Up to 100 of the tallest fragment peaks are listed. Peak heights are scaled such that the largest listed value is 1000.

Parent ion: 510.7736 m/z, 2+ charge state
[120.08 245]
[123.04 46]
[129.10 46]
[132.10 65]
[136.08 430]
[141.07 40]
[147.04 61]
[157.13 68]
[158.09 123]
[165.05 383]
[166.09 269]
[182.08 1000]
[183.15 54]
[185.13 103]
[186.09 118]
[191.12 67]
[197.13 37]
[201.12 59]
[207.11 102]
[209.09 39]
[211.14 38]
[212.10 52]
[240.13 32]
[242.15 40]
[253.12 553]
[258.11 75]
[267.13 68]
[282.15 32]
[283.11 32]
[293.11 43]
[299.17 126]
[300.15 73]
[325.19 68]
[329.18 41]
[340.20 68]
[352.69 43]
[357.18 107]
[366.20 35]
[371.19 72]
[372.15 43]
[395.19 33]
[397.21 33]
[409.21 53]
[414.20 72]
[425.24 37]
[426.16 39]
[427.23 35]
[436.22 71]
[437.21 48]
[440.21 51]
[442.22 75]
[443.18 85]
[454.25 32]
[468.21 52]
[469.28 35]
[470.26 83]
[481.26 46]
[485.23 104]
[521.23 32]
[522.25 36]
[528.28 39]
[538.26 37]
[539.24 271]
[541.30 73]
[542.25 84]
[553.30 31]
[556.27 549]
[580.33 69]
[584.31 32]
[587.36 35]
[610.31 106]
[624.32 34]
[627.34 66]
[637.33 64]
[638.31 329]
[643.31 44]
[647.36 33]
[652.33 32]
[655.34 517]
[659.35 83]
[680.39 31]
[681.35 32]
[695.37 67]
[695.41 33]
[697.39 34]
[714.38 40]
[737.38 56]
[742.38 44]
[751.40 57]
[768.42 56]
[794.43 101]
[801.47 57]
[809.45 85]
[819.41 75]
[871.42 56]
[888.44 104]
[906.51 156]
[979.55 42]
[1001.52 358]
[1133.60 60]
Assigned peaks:
  182.08 y1
  253.12 y2
  366.20 y3
  186.09 b2
  299.17 b3
  414.20 b4
  485.23 b5
  556.27 b6
  655.34 b7
  768.42 b8
  282.15 b3-NH3
  468.21 b5-NH3
  538.26 b6-H2O
  539.24 b6-NH3
  637.33 b7-H2O
  638.31 b7-NH3
  751.40 b8-NH3
  158.09 a2
  528.28 a6
  627.34 a7
  157.13 int(AL-CO)
  185.13 int(AL)
  242.15 int(AAV)
  258.11 int(DAA)
  300.15 int(ALD)
  357.18 int(DAAV)
  371.19 int(ALDA)
  136.08 imm Y
Best candidate: NALDAAVLAY, probability 99%
Modifications: none
Molecular formula: C46H73N11O15
Monoisotopic mass: 1019.5288 Da
Precursor mass error: +3.8 ppm
Cleavages seen: 8 of 9
Source protein: Xaa-Arg dipeptidase (PM20D2, Q8IYS1)
Location: 226-235
Protein's organism: Homo sapiens
Observed mass: 1019.533 Da

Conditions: The sample material stems from Homo sapiens. Recorded for this sample: strain: C1R.B*35:01; material: B-lymphoblastoid cells; genotype: transfected with HLA-B*35:01; treatment: uninfected; extract: HLA class I peptides immunopurified with W6/32 antibody; fraction: pool 4. Digestion: none; peptides measured without protease treatment. What were the spectra measured on? Q Exactive.